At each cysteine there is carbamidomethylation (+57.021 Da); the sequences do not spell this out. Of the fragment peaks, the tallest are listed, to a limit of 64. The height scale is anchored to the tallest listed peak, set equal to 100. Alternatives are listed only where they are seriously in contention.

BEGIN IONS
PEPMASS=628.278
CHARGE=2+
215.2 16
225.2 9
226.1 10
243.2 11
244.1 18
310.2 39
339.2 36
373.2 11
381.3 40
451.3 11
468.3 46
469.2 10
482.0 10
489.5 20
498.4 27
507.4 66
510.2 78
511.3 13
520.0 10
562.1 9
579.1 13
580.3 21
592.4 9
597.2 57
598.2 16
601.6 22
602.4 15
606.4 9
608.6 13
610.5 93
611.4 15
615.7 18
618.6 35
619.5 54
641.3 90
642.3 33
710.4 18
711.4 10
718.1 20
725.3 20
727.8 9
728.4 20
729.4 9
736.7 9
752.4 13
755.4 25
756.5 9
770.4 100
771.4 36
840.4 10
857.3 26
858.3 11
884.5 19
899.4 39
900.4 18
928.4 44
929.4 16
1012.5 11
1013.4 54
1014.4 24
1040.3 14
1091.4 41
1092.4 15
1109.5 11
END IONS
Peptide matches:
* ELNEEMEAYK (prob. 0.99)
Mods: none | Formula: C53H82N12O21S | Theoretical neutral mass: 1254.5438 Da | Share of listed intensity explained: 54% | Observed mass: 1254.541 Da
Ion assignments: a2 at 215.2, b2-18 at 225.2, b2 at 243.2, y2 at 310.2, b3-18 at 339.2, y3 at 381.3, b4-18 at 468.3, y8^2+ at 507.4, y4 at 510.2, y4 M+1 at 511.3, prec-18^2+ at 619.5, y5 at 641.3, y5 M+1 at 642.3, y6-18 at 752.4, y6 at 770.4, y6 M+1 at 771.4, b7-18 at 857.3, y7 at 899.4, y7 M+1 at 900.4, b8-18 at 928.4, y8 at 1013.4, y8 M+1 at 1014.4, b9 at 1109.5

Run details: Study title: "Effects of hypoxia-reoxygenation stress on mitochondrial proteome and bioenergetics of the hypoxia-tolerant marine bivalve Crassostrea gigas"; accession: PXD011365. Taxonomy: Magallana gigas. Peptides were generated by digestion with trypsin. The fragment scans are low resolution (about ±0.5 m/z).